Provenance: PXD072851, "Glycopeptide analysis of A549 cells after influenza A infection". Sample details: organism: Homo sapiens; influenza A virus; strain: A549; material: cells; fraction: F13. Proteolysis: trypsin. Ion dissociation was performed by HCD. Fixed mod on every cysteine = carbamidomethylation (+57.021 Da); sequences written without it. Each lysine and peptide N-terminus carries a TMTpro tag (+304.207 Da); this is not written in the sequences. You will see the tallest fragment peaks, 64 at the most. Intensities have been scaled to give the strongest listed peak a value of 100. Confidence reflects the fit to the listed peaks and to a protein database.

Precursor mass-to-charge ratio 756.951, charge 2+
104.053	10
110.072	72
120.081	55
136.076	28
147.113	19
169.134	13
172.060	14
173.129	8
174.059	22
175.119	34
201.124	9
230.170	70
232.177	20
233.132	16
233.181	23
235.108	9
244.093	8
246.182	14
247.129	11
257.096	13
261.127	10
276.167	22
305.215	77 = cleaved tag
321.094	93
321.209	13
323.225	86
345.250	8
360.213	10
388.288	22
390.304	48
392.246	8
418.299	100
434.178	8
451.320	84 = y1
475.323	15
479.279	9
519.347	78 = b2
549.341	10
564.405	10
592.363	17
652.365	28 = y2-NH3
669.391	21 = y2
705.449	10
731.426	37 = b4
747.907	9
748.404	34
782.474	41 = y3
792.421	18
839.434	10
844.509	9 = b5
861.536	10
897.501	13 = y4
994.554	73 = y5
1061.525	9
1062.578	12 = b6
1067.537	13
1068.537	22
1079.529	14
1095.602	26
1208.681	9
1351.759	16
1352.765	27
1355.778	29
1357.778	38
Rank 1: TLPDLW(diox)K (prob. 65%) / TLDPLW(diox)K (prob. 5%)
The peaks leave doubt about the order of one residue pair.
Precursor neutral mass: 1511.887 Da